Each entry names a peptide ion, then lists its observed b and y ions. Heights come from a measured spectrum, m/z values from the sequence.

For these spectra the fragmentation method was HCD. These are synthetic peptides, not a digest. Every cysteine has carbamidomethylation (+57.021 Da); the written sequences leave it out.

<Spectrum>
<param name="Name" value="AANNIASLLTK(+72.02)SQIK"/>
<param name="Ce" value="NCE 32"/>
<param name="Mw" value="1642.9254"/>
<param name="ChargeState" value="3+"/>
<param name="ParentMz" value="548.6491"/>
<mzs>143.081 147.113 257.124 260.197 338.205 371.167 388.255 388.729 445.271 475.287 484.251 501.813 555.289 585.330 628.846 637.390 642.321 675.404 749.417 755.405 776.451 868.489 889.535 969.536 1002.619 1089.651 1160.688</mzs>
<intensities>222 456 54 143 83 381 29 174 58 572 318 27 111 56 6 11 112 452 26 99 999 25 420 22 43 97 55</intensities>
<assignment>"b2+" "y1+" "b3+" "y2+" "y5++" "b4+" "y3+" "y6++" "y7++" "y4+" "b5+" "y8++" "b6+" "b11++" "b12++" "y11++" "b7+" "y5+" "b14++" "b8+" "y6+" "b9+" "y7+" "b10+" "y8+" "y9+" "y10+"</assignment>
</Spectrum>

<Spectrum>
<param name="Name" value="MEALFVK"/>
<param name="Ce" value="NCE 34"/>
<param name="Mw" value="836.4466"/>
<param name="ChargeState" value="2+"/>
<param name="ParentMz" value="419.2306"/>
<mzs>147.113 246.181 332.127 353.710 393.250 506.334</mzs>
<intensities>999 668 479 89 744 410</intensities>
<assignment>"y1+" "y2+" "b3+" "y6++" "y3+" "y4+"</assignment>
</Spectrum>

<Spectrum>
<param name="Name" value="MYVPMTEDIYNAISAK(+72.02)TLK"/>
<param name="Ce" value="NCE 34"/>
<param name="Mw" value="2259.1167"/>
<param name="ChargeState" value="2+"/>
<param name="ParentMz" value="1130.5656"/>
<mzs>147.113 260.197 295.111 361.245 394.180 561.361 632.398 719.430 832.514 903.551 933.979 1017.594 1180.657 1293.741 1408.768 1537.811 1638.859 1866.952</mzs>
<intensities>229 128 999 274 140 351 199 739 273 333 78 442 710 250 309 93 182 198</intensities>
<assignment>"y1+" "y2+" "b2+" "y3+" "b3+" "y4+" "y5+" "y6+" "y7+" "y8+" "y16++" "y9+" "y10+" "y11+" "y12+" "y13+" "y14+" "y16+"</assignment>
</Spectrum>

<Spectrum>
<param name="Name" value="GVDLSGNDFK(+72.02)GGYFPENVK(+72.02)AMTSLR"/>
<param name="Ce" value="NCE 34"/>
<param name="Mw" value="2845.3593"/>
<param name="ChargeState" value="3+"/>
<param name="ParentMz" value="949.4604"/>
<mzs>157.097 175.119 272.124 288.203 375.235 472.240 476.283 607.323 659.345 678.360 878.476 977.545 1091.588 1220.630 1231.586 1317.683 1382.622 1464.752 1529.691</mzs>
<intensities>124 376 289 99 100 45 193 297 258 704 771 196 402 251 114 999 59 106 56</intensities>
<assignment>"b2+" "y1+" "b3+" "y2+" "y3+" "b5+" "y4+" "y5+" "y11++" "y6+" "y7+" "y8+" "y9+" "y10+" "y21++" "y11+" "b13+" "y12+" "b14+"</assignment>
</Spectrum>

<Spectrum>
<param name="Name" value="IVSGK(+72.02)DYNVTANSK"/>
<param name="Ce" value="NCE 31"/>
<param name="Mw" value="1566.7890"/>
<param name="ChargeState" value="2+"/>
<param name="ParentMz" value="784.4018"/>
<mzs>147.113 213.160 234.145 300.192 348.188 357.213 419.225 448.727 520.273 524.769 557.329 575.293 606.299 619.341 634.810 672.356 678.326 711.349 727.860 733.384 835.420 896.447 949.463 1011.474 1048.531 1149.579 1211.590 1220.616 1268.612 1334.659 1355.644 1454.712</mzs>
<intensities>124 999 289 180 374 29 406 1 894 6 47 4 99 294 50 41 69 1 32 428 19 457 26 812 28 8 112 4 293 1 994 51</intensities>
<assignment>"y1+" "b2+" "y2+" "b3+" "y3+" "b4+" "y4+" "y8++" "y5+" "b9++" "b5+" "b10++" "y10++" "y6+" "y11++" "b6+" "y12++" "b13++" "y13++" "y7+" "b7+" "y8+" "b8+" "y9+" "b9+" "b10+" "y10+" "b11+" "y11+" "b12+" "y12+" "y13+"</assignment>
</Spectrum>